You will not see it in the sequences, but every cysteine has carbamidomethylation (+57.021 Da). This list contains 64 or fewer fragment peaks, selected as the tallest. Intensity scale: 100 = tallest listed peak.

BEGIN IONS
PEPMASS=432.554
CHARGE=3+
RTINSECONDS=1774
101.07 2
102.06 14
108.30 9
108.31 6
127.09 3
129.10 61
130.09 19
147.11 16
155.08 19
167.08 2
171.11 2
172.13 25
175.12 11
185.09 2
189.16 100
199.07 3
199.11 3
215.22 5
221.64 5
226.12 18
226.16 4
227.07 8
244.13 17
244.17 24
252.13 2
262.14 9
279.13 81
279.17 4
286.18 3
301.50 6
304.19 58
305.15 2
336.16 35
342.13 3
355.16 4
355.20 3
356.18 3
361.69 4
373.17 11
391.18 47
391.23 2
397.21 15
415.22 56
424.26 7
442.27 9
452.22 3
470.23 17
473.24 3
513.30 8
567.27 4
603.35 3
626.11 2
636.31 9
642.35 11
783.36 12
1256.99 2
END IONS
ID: KPEDPSEAPTPK 99%
Monoisotopic mass: 1294.6405 Da | Bonds covered: 9 of 11 | Organism: Gallus gallus | Measured neutral mass: 1294.640 Da
Assigned peaks: imm(E) (102.06) | y1-18 (129.10) | y1-17 (130.09) | y1 (147.11) | y4^2+ (221.64) | b2 (226.16) | y2 (244.17) | b3 (355.20) | y7-18^2+ (356.18) | y4-18 (424.26) | y4 (442.27) | b4-18 (452.22) | b4 (470.23) | y5 (513.30) | b5 (567.27) | b6-18 (636.31) | y6 (642.35) | b7 (783.36)

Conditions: Sample details: organism: Gallus gallus; fraction: high-pH fraction 7. Protease for the digest: trypsin. Data were collected with HCD fragmentation on Q Exactive.